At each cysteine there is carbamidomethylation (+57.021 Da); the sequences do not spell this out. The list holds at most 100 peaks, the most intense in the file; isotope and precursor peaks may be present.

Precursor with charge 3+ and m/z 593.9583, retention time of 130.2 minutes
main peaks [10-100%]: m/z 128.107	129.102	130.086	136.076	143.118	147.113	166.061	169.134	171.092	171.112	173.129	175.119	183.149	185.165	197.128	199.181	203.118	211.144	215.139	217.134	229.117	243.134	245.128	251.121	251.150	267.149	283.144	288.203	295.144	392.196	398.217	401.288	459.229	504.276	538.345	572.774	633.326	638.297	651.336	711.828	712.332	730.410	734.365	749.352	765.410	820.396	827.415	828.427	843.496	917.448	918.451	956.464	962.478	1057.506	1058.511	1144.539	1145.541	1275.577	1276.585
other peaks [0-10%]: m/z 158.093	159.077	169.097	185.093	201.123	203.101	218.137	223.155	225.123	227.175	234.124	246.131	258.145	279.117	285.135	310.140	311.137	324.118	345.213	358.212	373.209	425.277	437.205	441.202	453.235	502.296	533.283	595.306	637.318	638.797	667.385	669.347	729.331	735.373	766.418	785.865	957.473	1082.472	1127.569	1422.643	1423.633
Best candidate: IPFFMSTECEHLIR (0.99)
PTMs: only the fixed ones; Calculated mass: 1778.8484 Da; Mass error: +2.6 ppm; Matched intensity: 33%; Bonds covered: 12 of 13; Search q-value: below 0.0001; Protein match: Serine/threonine-protein kinase SIK3 (Sik3, Q6P4S6); Species: Mus musculus; Precursor neutral mass: 1778.853 Da
Fragment matches: y1-NH3 at 158.093; y1 at 175.119; a2 at 183.149; b2 at 211.144; y2 at 288.203; b3 at 358.212; int. PFF at 392.196; y3 at 401.288; y4 at 538.345; y9^2 at 572.774; y10^2 at 638.297; y10^2 iso1 at 638.797; y5 at 667.385; y11^2 at 711.828; y11^2 iso1 at 712.332; y6 at 827.415; y7 at 956.464; y7 iso1 at 957.473; y8 at 1057.506; y8 iso1 at 1058.511; y9 at 1144.539; y9 iso1 at 1145.541; y10 at 1275.577; y10 iso1 at 1276.585; y11 at 1422.643

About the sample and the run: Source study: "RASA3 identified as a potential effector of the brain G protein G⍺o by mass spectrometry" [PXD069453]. In terms of species, the sample is from Mus musculus. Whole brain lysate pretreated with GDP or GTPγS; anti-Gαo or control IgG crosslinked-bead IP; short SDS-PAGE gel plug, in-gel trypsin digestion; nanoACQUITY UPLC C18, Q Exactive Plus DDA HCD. Conditions of this sample: material: whole brain lysate immunoprecipitate; treatment: control IgG IP; extract: gel plug in-gel tryptic digest. Peptides were generated by digestion with trypsin. What were the spectra measured on? Q Exactive Plus.